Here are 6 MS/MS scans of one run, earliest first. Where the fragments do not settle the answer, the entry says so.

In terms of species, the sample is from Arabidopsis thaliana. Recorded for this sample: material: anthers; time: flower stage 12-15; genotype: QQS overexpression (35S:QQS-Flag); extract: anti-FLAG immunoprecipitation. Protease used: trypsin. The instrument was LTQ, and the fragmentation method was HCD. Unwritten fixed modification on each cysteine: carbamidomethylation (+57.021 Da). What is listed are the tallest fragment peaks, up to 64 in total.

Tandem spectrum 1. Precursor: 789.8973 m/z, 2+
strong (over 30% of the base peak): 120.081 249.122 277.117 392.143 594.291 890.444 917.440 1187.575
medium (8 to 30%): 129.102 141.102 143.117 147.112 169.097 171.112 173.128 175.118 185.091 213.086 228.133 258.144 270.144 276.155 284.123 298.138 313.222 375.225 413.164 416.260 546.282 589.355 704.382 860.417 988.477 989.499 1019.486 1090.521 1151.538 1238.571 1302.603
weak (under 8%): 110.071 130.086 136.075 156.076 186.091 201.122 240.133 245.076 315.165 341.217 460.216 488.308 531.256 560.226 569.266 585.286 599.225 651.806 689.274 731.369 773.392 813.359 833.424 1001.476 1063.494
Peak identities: 136.075 -> immonium Y | 143.117 -> a2 | 171.112 -> b2 | 175.118 -> y1 | 228.133 -> b3 | 313.222 -> a4 | 341.217 -> b4 | 416.260 -> y3 | 773.392 -> y6 | 860.417 -> y7 | 917.440 -> y8 | 988.477 -> y9 | 1151.538 -> y10 | 1238.571 -> y11
Rank 1: GLGISYAGSQNDQIR
Match confidence: 0.99

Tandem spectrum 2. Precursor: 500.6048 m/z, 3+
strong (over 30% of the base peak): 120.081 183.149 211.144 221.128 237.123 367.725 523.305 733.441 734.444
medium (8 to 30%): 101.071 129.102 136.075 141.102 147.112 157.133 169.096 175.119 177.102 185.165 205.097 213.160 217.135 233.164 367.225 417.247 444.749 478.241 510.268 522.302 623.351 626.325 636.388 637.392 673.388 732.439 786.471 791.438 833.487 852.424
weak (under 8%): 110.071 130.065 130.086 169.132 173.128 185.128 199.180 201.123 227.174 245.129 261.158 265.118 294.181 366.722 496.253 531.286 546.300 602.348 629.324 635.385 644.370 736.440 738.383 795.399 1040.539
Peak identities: 110.071 -> immonium H | 120.081 -> immonium F | 129.102 -> y1-H2O | 130.086 -> y1-NH3 | 147.112 -> y1 | 201.123 -> y2-NH3 | 221.128 -> a2 | 626.325 -> y6 | 1040.539 -> y10
Rank 1: TFPITDVVAAHEAK via the M+1 peak
Match confidence: 0.45

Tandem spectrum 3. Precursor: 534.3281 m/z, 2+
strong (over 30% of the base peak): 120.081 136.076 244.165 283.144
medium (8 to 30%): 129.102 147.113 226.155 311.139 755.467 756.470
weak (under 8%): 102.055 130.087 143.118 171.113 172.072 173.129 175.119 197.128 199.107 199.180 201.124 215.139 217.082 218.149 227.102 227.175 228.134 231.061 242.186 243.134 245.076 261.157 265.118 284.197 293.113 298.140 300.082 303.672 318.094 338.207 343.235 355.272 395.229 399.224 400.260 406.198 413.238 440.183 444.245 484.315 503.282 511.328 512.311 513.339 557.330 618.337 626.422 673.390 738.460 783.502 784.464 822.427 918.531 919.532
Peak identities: 102.055 -> immonium E | 129.102 -> y1-H2O | 130.087 -> y1-NH3 | 143.118 -> a2 | 147.113 -> y1 | 171.113 -> b2 | 201.124 -> y2-NH3 | 218.149 -> y2 | 284.197 -> b3 | 444.245 -> y4 | 511.328 -> b5 | 557.330 -> y5 | 784.464 -> y7
Rank 1: IGINLLPEAK
Match confidence: 0.75

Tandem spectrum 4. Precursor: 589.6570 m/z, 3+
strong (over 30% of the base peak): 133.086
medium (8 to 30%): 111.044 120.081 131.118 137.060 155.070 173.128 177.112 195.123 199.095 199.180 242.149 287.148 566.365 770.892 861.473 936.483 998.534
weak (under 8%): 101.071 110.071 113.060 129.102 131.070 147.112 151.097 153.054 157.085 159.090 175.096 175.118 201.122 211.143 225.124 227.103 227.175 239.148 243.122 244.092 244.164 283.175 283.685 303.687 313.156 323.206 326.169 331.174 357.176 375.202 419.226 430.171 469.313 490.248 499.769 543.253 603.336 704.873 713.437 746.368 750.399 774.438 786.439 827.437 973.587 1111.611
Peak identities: 101.071 -> immonium Q | 110.071 -> immonium H | 159.090 -> immonium W | 175.118 -> y1 | 199.180 -> a2 | 227.175 -> b2 | 499.769 -> y9^2 | 704.873 -> y12-NH3^2 | 770.892 -> y13^2 | 774.438 -> y7 | 827.437 -> y14^2 | 861.473 -> y8 | 998.534 -> y9 | 1111.611 -> y10
Rank 1: ILDQWIHSATQSLVR
Match confidence: 0.95

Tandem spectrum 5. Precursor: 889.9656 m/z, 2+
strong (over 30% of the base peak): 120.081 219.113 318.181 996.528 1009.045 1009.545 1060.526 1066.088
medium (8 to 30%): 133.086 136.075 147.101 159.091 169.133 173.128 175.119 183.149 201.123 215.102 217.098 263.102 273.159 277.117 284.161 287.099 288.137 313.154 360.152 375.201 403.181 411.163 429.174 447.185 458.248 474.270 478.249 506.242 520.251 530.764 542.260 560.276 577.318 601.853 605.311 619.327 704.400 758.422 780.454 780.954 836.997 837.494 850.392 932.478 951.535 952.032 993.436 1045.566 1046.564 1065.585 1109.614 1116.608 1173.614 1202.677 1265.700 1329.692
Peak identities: 120.081 -> immonium F | 175.119 -> y1 | 219.113 -> b2 | 288.137 -> internal VMG | 318.181 -> b3 | 478.249 -> a5 | 506.242 -> b5 | 520.251 -> y4 | 530.764 -> y9^2 | 577.318 -> a6 | 605.311 -> b6 | 850.392 -> y7 | 996.528 -> y9-CH4SO | 1060.526 -> y9 | 1109.614 -> y10-CH4SO | 1173.614 -> y10 | 1265.700 -> y12-CH4SO | 1329.692 -> y12
Rank 1: FAVMGVIPLGCLPM[Oxidation]TR via the M+1 peak
Match confidence: 0.98

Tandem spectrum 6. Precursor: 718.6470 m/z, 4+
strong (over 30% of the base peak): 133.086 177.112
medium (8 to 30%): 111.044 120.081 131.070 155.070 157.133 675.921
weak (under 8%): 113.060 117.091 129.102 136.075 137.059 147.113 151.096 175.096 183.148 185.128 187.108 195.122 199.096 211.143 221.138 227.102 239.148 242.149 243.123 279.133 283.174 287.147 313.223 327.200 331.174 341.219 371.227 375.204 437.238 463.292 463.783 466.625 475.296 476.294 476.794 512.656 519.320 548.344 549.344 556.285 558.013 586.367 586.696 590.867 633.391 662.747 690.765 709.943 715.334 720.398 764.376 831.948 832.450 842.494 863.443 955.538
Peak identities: 120.081 -> immonium F | 129.102 -> y1-H2O | 136.075 -> immonium Y | 147.113 -> y1 | 157.133 -> a2 | 185.128 -> b2 | 242.149 -> b3 | 313.223 -> a4 | 341.219 -> b4 | 831.948 -> y15^2 | 832.450 -> y15^2+i | 842.494 -> y7
Rank 1: AIGVPEPLSVFVDTYGTGLIPDKEILK
Match confidence: 0.50